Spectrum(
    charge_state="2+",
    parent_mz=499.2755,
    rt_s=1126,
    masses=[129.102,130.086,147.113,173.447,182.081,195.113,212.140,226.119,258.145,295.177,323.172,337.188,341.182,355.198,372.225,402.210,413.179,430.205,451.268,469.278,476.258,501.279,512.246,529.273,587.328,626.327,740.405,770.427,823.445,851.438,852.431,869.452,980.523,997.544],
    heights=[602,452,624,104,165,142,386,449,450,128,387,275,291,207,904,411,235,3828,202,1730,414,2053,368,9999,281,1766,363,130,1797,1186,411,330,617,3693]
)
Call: RSGEVPPQK
Conf.: very strong
Runners-up: none found
PTMs: none | Mass error: +1.2 ppm | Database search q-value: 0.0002 | Organism: Homo sapiens | Precursor neutral mass: 996.536 Da | Order not fixed by the main ion series: R1-E4, P7-Q8
Marked peaks: 147.113 y1, 372.225 y3, 469.278 y4, 430.205 b4, 529.273 b5, 626.327 b6, 851.438 b8, 129.102 y1-H2O, 130.086 y1-NH3, 258.145 y2-NH3, 355.198 y3-NH3, 451.268 y4-H2O, 413.179 b4-NH3, 512.246 b5-NH3, 402.210 a4, 501.279 a5, 823.445 a8, 997.544 precursor, 195.113 internal PP, 226.119 internal PQ, 323.172 internal PPQ

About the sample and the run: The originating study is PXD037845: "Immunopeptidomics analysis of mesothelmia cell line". Taxonomy: Homo sapiens. The peptides under study were measured in the absence of a protease digestion step. The experiment used Orbitrap Fusion as its mass spectrometer.